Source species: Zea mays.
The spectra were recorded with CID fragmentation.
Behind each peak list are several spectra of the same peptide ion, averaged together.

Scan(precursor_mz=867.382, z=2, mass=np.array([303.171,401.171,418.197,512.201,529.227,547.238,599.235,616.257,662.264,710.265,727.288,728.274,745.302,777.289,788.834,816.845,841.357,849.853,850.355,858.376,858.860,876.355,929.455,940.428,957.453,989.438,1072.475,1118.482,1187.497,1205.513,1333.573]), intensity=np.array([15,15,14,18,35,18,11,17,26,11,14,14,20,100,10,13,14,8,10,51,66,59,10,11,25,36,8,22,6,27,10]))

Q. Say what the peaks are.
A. 303.171 y2 +QR, 418.197 y3 +D, 547.238 y4 +E, 662.264 y5 +D, 777.289 y6 +D, 876.355 y7 +V, 989.438 y8 +L, 1118.482 y9 +E, 1205.513 y10 +S, 1333.573 y11 +Q, 816.845 y14(2+) +GQN, 401.171 b4, 529.227 b5 +Q, 616.257 b6 +S, 745.302 b7 +E, 858.376 b8 +L, 957.453 b9 +V, 1072.475 b10 +D, 1187.497 b11 +D, 512.201 b5-NH3, 599.235 b6-NH3, 727.288 b7-H2O, 728.274 b7-NH3, 841.357 b8-NH3, 940.428 b9-NH3, 929.455 a9, 858.860 precursor-NH3(2+)

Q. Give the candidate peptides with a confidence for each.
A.
  TGQNQSELVDDEDQR [0.99]

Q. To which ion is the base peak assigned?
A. The ion observed at m/z 777.289 is y6. It represents the last 6 residues (DDEDQR), charge 1+.

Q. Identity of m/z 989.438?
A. m/z 989.438 is y8: the last 8 residues (LVDDEDQR), charge 1+.

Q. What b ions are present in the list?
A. b4, b5, b6, b7, b8, b9, b10 and b11.

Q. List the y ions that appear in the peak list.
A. y2, y3, y4, y5, y6, y7, y8, y9, y10, y11 and y14.